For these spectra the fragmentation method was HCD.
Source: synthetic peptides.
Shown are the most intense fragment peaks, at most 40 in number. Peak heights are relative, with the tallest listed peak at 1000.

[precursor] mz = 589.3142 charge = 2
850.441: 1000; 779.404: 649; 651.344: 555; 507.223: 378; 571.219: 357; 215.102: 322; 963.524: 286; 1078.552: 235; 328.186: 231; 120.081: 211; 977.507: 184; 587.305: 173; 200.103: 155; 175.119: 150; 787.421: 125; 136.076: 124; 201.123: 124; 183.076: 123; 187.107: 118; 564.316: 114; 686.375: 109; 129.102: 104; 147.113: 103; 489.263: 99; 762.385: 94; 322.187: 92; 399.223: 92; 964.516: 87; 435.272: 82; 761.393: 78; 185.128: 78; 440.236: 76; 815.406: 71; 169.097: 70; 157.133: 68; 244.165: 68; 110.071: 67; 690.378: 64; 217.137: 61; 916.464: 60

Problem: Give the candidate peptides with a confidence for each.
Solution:
1. VDIAQSELFR	confident, 99%

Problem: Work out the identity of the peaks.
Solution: 120.081 -> immonium F, 157.133 -> internal IA-CO, 175.119 -> y1+, 185.128 -> internal IA, 187.107 -> a2+, 200.103 -> internal AQ, 215.102 -> b2+, 322.187 -> y2+, 328.186 -> b3+, 399.223 -> b4+, 435.272 -> y3+, 564.316 -> y4+, 651.344 -> y5+, 761.393 -> y6-H2O+, 762.385 -> y6-NH3+, 779.404 -> y6+, 850.441 -> y7+, 963.524 -> y8+, 1078.552 -> y9+

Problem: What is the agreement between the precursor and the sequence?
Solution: The theoretical m/z is 589.3142, which gives an error of 0.0 ppm.